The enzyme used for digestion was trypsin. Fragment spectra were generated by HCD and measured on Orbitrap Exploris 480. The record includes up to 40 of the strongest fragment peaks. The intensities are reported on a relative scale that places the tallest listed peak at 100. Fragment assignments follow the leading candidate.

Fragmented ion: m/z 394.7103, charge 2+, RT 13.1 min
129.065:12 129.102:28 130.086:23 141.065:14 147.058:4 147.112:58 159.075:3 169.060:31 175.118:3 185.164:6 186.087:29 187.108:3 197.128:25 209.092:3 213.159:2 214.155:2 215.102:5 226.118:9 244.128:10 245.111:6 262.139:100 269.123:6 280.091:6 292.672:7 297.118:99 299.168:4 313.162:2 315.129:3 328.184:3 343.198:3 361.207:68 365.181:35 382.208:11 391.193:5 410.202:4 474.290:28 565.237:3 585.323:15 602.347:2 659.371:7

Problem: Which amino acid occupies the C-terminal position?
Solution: The residue is lysine (K).

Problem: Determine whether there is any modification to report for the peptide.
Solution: No.

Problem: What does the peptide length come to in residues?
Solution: 7 residues long.

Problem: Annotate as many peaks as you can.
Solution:
y1 +K 147.112
y2 +D 262.139
y3 +V 361.207
y4 +I 474.290
y5 +Q 602.347
y6 +G 659.371
b3 +EGQ 315.129
y1-H2O 129.102
y1-NH3 130.086
y2-H2O 244.128
y2-NH3 245.111
y3-H2O 343.198
y5-NH3 585.323
y5-H2O(2+) 292.672
b2-H2O 169.060
b3-H2O 297.118
b4-H2O 410.202
a2 159.075
int. IV-CO 185.164
int. GQ 186.087
int. VD-CO 187.108
int. IV 213.159
int. VD 215.102
int. GQI 299.168
int. IVD 328.184

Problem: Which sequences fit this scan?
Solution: EGQIVDK (firm)

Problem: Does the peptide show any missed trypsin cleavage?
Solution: Missed sites: 0.